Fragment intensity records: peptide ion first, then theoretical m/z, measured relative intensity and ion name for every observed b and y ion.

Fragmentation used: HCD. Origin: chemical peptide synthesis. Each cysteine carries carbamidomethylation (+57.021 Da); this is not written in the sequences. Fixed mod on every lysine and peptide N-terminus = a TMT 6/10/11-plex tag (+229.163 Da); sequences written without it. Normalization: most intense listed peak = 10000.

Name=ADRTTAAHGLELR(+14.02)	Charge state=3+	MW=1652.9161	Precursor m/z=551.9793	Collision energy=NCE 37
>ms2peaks
[189.135,6299] [y1]; [286.671,900] [b3++]; [302.219,8301] [y2]; [337.195,400] [b4++]; [369.716,2900] [y6++]; [387.719,900] [b5++]; [405.235,400] [y7++]; [416.234,2000] [b2];
[423.238,700] [b6++]; [431.261,900] [y3]; [458.756,1600] [b7++]; [491.277,400] [y9++]; [527.286,2800] [b8++]; [541.801,600] [y10++]; [544.345,700] [y4]; [555.796,6401] [b9++];
[601.367,4700] [y5]; [612.338,2800] [b10++]; [619.852,1700] [y11++]; [676.860,10000] [b11++]; [677.365,6602] [y12++]; [733.402,1700] [b12++]; [738.426,2100] [y6]; [809.463,900] [y7];
[880.500,700] [y8]; [916.505,900] [b7]; [981.548,700] [y9]; [1082.595,400] [y10]

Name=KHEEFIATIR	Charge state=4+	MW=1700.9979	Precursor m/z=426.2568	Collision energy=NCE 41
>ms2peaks
[175.119,4900] [y1]; [242.167,800] [b2+++]; [285.181,1100] [b3+++]; [288.203,1300] [y2]; [294.218,2600] [b1++]; [328.196,1300] [b4+++]; [362.747,8999] [b2++]; [377.218,100] [b5+++];
[389.251,3201] [y3]; [425.245,300] [y7++]; [427.268,10000] [b3++]; [460.288,8701] [y4]; [491.790,9702] [b4++]; [565.324,1200] [b5++]; [573.372,1700] [y5]; [587.428,1200] [b1];
[720.440,500] [y6]; [982.572,100] [b4]

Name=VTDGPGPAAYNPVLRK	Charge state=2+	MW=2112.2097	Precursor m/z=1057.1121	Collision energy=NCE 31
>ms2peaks
[329.239,2000] [b1]; [376.276,1000] [y1]; [545.313,10000] [b3]; [602.335,1000] [b4]; [784.959,7998] [y13++]; [1511.890,1000] [y12]; [1568.911,5000] [y13]

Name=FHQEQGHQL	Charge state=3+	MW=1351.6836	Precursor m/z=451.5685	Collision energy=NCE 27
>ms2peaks
[132.102,600] [y1]; [257.652,1899] [b2++]; [260.160,1899] [y2]; [321.682,4600] [b3++]; [377.239,1899] [b1]; [386.203,3601] [b4++]; [397.219,600] [y3]; [420.204,900] [y7++];
[450.232,1300] [b5++]; [454.241,1500] [y4]; [478.743,2600] [b6++]; [514.298,8101] [b2]; [547.272,10000] [b7++]; [582.299,1300] [y5]; [611.302,1400] [b8++]; [642.356,500] [b3];
[711.342,1500] [y6]; [771.399,600] [b4]; [899.457,700] [b5]; [956.479,2300] [b6]

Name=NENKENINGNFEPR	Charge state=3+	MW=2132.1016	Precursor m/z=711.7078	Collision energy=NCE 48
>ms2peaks
[175.119,6201] [y1]; [272.172,10000] [y2]; [344.213,1801] [b1]; [401.214,100] [y3]; [472.782,400] [b4++]; [473.256,1100] [b2]; [537.303,600] [b5++]; [548.283,200] [y4];
[587.299,600] [b3]; [594.325,1200] [b6++]; [650.867,100] [b7++]; [707.888,300] [b8++]; [719.347,300] [y6]; [736.399,200] [b9++]; [793.420,100] [b10++]; [833.390,200] [y7];
[946.474,100] [y8]; [1060.517,200] [y9]

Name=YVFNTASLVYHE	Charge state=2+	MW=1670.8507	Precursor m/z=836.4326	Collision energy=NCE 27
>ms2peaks
[285.119,7100] [y2]; [393.234,800] [b1]; [448.183,5498] [y3]; [492.302,900] [b2]; [547.251,1200] [y4]; [639.370,600] [b3]; [660.335,300] [y5]; [747.367,600] [y6];
[753.413,800] [b4]; [762.906,4500] [b11++]; [818.404,400] [y7]; [854.461,800] [b5]; [919.452,200] [y8]; [925.498,1600] [b6]; [1012.530,3201] [b7]; [1033.495,400] [y9];
[1125.614,4299] [b8]; [1180.563,400] [y10]; [1224.683,10000] [b9]; [1279.632,500] [y11]; [1387.746,7700] [b10]

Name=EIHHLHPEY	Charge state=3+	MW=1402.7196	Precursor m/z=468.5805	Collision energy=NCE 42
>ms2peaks
[182.081,700] [y1]; [305.182,200] [b3++]; [311.124,100] [y2]; [359.213,4900] [b1]; [373.711,2300] [b4++]; [408.177,500] [y3]; [430.253,500] [b5++]; [472.297,4600] [b2];
[498.782,200] [b6++]; [609.356,10000] [b3]; [746.415,2200] [b4]; [859.499,700] [b5]

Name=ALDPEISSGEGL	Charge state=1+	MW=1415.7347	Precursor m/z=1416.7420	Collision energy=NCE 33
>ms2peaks
[301.207,1000] [b1]; [414.291,1000] [b2]; [529.318,10000] [b3]; [626.371,100] [b4]; [755.414,2000] [b5]; [868.498,1100] [b6]; [888.431,400] [y9]; [955.530,500] [b7];
[1042.562,200] [b8]; [1099.583,200] [b9]; [1228.626,400] [b10]; [1285.647,200] [b11]

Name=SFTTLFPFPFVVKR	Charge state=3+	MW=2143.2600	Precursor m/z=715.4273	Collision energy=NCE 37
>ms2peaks
[175.119,1899] [y1]; [316.226,100] [y3++]; [317.202,1600] [b1]; [365.760,200] [y4++]; [464.271,1300] [b2]; [487.821,6401] [y6++]; [532.377,300] [y2]; [561.355,600] [y7++];
[565.318,1400] [b3]; [609.882,6299] [y8++]; [631.445,600] [y3]; [666.366,6499] [b4]; [683.416,2200] [y9++]; [730.514,700] [y4]; [739.958,500] [y10++]; [779.450,10000] [b5];
[790.482,700] [y11++]; [841.006,700] [y12++]; [877.582,1200] [y5]; [926.518,8901] [b6]; [974.635,9600] [y6]; [985.581,1000] [b13++]; [1023.571,200] [b7]; [1121.703,2000] [y7];
[1170.640,1300] [b8]; [1218.756,7998] [y8]; [1365.824,1600] [y9]; [1478.909,300] [y10]; [1579.956,300] [y11]

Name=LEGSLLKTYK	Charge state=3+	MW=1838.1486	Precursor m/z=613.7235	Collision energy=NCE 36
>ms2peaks
[343.254,1300] [b1]; [376.276,1000] [y1]; [472.297,1100] [b2]; [499.326,600] [y4++]; [529.318,300] [b3]; [539.339,700] [y2]; [555.868,500] [y5++]; [600.392,1100] [b7++];
[612.410,400] [y6++]; [616.350,600] [b4]; [640.387,1400] [y3]; [650.916,700] [b8++]; [655.926,200] [y7++]; [684.437,1700] [y8++]; [729.434,700] [b5]; [732.447,400] [b9++];
[748.958,2300] [y9++]; [842.518,10000] [b6]; [997.645,300] [y4]; [1110.729,200] [y5]

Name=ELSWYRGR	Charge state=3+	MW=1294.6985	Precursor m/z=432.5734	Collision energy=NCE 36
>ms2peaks
[175.119,4419] [y1]; [194.624,116] [y3++]; [232.140,3838] [y2]; [276.156,814] [y4++]; [359.213,8257] [b1]; [369.196,814] [y5++]; [388.242,349] [y3]; [412.712,1279] [y6++];
[469.254,5581] [y7++]; [472.297,7095] [b2]; [532.790,698] [b6++]; [551.305,581] [y4]; [559.329,10000] [b3]; [737.384,465] [y5]; [745.408,1511] [b4]; [824.416,814] [y6];
[908.472,349] [b5]; [937.500,349] [y7]

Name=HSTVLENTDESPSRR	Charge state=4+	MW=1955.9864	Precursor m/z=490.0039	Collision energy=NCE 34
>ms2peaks
[175.119,2800] [y1]; [258.156,1100] [y4++]; [278.158,1100] [b3++]; [301.672,7402] [y5++]; [327.692,1200] [b4++]; [366.193,10000] [y6++]; [384.234,2100] [b5++]; [423.707,1000] [y7++];
[448.756,1600] [b6++]; [474.231,700] [y8++]; [505.777,1500] [b7++]; [515.305,700] [y4]; [531.252,2400] [y9++]; [556.301,400] [b8++]; [594.966,700] [b14+++]; [595.773,4600] [y10++];
[602.337,500] [y5]; [613.814,4500] [b9++]; [652.315,1801] [y11++]; [678.336,2200] [b10++]